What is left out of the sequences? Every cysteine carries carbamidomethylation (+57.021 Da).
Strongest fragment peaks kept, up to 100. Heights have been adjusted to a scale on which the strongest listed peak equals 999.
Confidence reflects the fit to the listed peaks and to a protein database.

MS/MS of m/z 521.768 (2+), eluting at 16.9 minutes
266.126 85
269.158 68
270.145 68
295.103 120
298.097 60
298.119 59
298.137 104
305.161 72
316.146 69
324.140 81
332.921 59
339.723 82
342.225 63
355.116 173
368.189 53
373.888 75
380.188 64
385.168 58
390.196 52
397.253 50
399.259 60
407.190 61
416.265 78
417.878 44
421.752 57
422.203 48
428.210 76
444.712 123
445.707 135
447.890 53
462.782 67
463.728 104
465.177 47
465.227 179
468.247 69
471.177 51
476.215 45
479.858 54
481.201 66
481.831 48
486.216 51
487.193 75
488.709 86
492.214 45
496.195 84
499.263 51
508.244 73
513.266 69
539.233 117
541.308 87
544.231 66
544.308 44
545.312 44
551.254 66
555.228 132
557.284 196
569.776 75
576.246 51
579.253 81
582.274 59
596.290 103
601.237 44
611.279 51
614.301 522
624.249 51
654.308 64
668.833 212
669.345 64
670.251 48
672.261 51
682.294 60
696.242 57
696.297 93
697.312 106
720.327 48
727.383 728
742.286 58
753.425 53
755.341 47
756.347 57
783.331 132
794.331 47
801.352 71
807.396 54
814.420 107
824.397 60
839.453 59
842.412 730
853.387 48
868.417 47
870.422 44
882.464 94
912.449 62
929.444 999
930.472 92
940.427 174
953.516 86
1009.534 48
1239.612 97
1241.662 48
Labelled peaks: 298.137 [b3-H2O], 316.146 [b3], 355.116 [internal-GCH], 397.253 [y3], 465.227 [y8++], 468.247 [b5-H2O], 557.284 [y4], 614.301 [y5], 727.383 [y6], 755.341 [a7], 783.331 [b7], 824.397 [y7-H2O], 842.412 [y7], 929.444 [y8]
Assignment: LSDLGCHLK
Probability correct: 99%
Calculated mass: 1041.5277 Da | Share of listed intensity explained: 40% | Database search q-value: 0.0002 | Source protein: Arginase-2, mitochondrial (ARG2, Q58DL1) | Taxon: Bos taurus | Measured neutral mass: 1041.521 Da

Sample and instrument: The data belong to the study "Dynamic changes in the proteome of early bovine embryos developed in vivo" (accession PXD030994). The sample was taken from Bos taurus. Sample conditions: strain: Holstein (donor dams); material: pooled embryos; setting: developed in vivo; time: blastocyst. Proteolytic enzyme: trypsin. What were the spectra measured on? timsTOF Pro.